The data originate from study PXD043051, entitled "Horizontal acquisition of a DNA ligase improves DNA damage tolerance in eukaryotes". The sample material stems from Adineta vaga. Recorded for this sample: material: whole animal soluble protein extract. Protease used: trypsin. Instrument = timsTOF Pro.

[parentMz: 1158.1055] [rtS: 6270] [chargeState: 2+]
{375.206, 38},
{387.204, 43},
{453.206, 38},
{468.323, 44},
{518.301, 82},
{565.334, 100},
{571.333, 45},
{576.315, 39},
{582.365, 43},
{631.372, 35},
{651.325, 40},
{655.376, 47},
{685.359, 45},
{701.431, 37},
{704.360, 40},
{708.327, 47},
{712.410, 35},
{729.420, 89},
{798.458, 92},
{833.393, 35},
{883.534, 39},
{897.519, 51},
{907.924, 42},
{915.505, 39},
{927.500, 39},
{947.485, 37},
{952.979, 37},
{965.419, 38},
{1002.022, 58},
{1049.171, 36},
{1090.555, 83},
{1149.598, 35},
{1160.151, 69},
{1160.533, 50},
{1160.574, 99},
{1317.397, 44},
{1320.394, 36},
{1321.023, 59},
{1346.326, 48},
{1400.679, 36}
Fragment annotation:
| m/z | ion |
|---|---|
| 375.206 | LNF internal |
| 387.204 | y3 |
| 468.323 | b5 |
| 565.334 | b6-17 |
| 582.365 | b6 |
| 685.359 | y6 |
| 712.410 | b7-17 |
| 729.420 | b7 |
| 798.458 | y7 |
| 897.519 | b9-18 |
| 927.500 | y8 |
| 1090.555 | y9 |
| 1149.598 | parent-17^2 |
| 1400.679 | y11 |
First choice: LGLALNFSVFYYEILNAPDR, 90%
Mods: none
Neutral mass: 2314.196 Da